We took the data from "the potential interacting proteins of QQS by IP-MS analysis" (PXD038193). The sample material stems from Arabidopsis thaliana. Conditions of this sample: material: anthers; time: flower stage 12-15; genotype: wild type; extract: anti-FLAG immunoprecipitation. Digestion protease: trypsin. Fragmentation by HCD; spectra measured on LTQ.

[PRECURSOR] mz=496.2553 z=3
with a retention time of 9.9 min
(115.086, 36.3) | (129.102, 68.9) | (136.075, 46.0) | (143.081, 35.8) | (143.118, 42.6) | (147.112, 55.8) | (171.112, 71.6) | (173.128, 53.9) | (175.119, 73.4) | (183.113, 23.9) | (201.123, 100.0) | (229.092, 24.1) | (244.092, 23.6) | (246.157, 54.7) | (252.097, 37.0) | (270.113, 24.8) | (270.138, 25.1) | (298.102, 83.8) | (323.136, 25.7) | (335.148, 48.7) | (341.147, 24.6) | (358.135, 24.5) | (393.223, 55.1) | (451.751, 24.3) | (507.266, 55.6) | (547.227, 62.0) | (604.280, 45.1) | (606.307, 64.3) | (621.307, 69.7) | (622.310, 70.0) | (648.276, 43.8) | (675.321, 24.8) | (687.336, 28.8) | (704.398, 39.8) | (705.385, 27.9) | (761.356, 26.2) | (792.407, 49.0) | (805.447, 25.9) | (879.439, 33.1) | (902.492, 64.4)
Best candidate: LGGNENPTSNDLKK - good, 90%
Modified residues: none; Molecular formula: C61H103N19O24; Precursor error: +1.2 ppm; Intensity explained: 33%; Backbone bonds with an ion: 6 of 13; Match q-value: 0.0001
Peaks accounted for: 129.10 = y1-H2O, 143.12 = a2, 147.11 = y1, 171.11 = b2, 229.09 = int. GGN, 323.14 = int. ENP-H2O, 341.15 = int. ENP, 358.14 = int. NEN, 451.75 = y8++, 621.31 = y11-H2O++, 687.34 = y13++, 704.40 = y6, 805.45 = y7, 902.49 = y8